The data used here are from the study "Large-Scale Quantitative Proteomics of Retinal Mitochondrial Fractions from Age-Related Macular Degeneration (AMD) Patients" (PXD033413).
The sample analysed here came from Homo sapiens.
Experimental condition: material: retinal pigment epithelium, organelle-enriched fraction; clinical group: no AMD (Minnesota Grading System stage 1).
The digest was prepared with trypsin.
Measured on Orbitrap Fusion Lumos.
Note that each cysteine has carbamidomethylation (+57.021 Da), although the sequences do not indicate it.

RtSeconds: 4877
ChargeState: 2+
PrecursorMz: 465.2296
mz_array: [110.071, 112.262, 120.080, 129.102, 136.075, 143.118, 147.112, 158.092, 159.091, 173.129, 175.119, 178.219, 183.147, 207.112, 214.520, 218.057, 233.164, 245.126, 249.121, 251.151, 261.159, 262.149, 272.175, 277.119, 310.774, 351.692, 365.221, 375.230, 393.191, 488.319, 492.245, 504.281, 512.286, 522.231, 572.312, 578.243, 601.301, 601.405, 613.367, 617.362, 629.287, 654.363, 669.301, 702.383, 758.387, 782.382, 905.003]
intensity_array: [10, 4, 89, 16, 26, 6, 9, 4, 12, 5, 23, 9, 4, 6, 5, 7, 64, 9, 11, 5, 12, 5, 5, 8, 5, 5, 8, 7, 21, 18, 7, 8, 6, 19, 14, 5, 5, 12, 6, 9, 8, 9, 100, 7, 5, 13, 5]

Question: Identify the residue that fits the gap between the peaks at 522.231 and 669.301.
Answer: gap=147.070; residue=phenylalanine (F); residue mass=147.068

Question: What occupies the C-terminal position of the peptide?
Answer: It is arginine (R).

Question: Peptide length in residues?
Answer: 7 amino acid residues.

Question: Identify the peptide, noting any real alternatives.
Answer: FLFEMSR
Probability correct: 0.99

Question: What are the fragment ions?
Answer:
mz,ion
120.080,imm. F
158.092,y1-NH3+
175.119,y1+
233.164,a2+
245.126,y2-NH3+
249.121,internal-FE-CO
261.159,b2+
262.149,y2+
277.119,internal-FE
393.191,y3+
522.231,y4+
669.301,y5+
782.382,y6+

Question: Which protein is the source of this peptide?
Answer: Disheveled-associated activator of morphogenesis 1 (DAAM1, Q9Y4D1), residues 760 to 766.